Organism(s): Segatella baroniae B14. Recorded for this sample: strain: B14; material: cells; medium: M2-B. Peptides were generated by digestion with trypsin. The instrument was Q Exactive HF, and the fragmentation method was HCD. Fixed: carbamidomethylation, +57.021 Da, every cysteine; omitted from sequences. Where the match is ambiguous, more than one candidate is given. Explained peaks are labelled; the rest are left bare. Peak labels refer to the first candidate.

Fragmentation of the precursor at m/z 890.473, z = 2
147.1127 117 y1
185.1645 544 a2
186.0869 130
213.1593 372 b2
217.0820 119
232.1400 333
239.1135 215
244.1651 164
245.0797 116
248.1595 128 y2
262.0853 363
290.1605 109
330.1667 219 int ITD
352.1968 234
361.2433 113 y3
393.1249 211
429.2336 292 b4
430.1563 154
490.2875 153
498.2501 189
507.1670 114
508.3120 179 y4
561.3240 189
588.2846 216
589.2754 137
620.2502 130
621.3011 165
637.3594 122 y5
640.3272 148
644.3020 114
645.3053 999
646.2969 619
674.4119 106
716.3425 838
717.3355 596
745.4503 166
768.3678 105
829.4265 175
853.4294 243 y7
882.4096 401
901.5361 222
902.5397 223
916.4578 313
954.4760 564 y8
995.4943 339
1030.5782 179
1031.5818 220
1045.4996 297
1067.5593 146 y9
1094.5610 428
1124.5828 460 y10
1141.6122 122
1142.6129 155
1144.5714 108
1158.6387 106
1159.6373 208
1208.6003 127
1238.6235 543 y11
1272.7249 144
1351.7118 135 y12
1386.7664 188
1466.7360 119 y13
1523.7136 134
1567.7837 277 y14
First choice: VITDLNGLTSEEFLTK (99%)
Formula: C79H130N18O28
Calculated monoisotopic mass: 1778.9302 Da
Explained intensity: 29%
Bond coverage: 13 of 15
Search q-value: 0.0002
Protein's organism: Segatella baroniae
Order not fixed by the main ion series: V1-I2, S10-E11
Probable second peptide in the scan: HTIPGDFNLVNADEVESLAGGNANGR, charge 3, m/z 889.76; its peaks: 232.1400 [y2]; 239.1135 [b2]; 352.1968 [b3]; 588.2846 [y6]; 621.3011 [b6]; 645.3053 [y7]; 716.3425 [y8]; 768.3678 [b7]; 829.4265 [y9]; 882.4096 [b8]; 916.4578 [y10]; 995.4943 [b9]; 1045.4996 [y11]; 1094.5610 [b10]; 1144.5714 [y12]; 1208.6003 [b11]; 1523.7136 [b14]